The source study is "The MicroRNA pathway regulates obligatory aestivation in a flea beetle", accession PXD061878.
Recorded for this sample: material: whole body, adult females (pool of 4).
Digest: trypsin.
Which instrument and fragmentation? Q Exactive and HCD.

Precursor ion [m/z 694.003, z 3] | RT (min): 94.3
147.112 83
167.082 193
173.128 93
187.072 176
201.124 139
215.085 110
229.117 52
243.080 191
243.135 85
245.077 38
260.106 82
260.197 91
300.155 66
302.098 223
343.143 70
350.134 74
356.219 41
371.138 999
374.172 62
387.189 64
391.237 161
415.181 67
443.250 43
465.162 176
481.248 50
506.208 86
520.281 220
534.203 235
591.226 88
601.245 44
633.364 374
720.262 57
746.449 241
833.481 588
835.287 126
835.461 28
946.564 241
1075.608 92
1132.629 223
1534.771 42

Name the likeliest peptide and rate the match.
(pyro)-QMQYGEDLGELSLIEMLK
Certainty: 0.99
Alternatives: none in contention

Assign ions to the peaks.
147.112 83 y1
167.082 193 n/a
173.128 93 int LS-CO
187.072 176 int GE
201.124 139 int LS
215.085 110 a2
229.117 52 int DL
243.080 191 b2
243.135 85 int EL
245.077 38 int ED
260.106 82 int MQ
260.197 91 y2
300.155 66 int LGE
302.098 223 int GED
343.143 70 a3
350.134 74 int YGE
356.219 41 int LIE
371.138 999 b3
374.172 62 int IEM
387.189 64 int GELS
391.237 161 y3
415.181 67 int GEDL
443.250 43 int ELSL
465.162 176 int YGED
481.248 50 n/a
506.208 86 a4
520.281 220 y4
534.203 235 b4
591.226 88 b5
601.245 44 n/a
633.364 374 y5
720.262 57 b6
746.449 241 y6
833.481 588 y7
835.287 126 b7
835.461 28 n/a
946.564 241 y8
1075.608 92 y9
1132.629 223 y10
1534.771 42 n/a

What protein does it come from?
Uncharacterized protein (PSYICH_LOCUS2143, A0A9P0CI49), residues 239 to 256.